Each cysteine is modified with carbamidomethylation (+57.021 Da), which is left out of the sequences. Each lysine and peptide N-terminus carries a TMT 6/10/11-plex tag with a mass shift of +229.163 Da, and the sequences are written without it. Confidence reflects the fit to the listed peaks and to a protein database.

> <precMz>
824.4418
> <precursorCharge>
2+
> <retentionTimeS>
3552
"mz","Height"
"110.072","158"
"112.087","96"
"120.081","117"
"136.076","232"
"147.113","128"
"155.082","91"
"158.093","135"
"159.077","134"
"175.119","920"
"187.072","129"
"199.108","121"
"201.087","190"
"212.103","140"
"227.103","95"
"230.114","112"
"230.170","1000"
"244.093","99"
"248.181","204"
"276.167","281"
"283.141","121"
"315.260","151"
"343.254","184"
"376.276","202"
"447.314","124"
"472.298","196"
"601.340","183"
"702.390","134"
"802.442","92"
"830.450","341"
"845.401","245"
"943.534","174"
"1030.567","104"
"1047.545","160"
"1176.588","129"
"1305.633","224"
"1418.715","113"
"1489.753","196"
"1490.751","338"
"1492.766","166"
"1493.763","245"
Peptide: LEETQLSTQVDR
Estimated probability: 99%
Next best: n/a
Molecular formula: C66[13C]4H119N18[15N]O26
Error: +0.7 ppm
Matched intensity: 50%
Bonds covered: 8 of 11
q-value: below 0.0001
Protein match: Conserved oligomeric Golgi complex subunit 7 (Cog7, Q9VAD6)
Position in protein: 371-382
Taxon: Drosophila melanogaster
Order taken from the database: T8-D11
Matched peaks:
- 230.170: tag ion
- 175.119: y1
- 830.450: b5
- 1305.633: y11
- 472.298: b2
- 343.254: b1
- 601.340: b3
- 943.534: b6
- 1047.545: y9
- 315.260: a1
- 158.093: y1-NH3
- 702.390: b4
- 1176.588: y10
- 1030.567: b7
- 112.087: immonium R-NH3

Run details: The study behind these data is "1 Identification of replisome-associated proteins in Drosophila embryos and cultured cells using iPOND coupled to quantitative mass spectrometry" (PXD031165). Sample organism: Drosophila melanogaster. Sample conditions: extract: iPOND streptavidin pull-down of EdU-labelled nascent chromatin; multiplexed conditions: EdU pulse and thymidine chase replicates. Enzyme: trypsin. Fragmentation mode: HCD.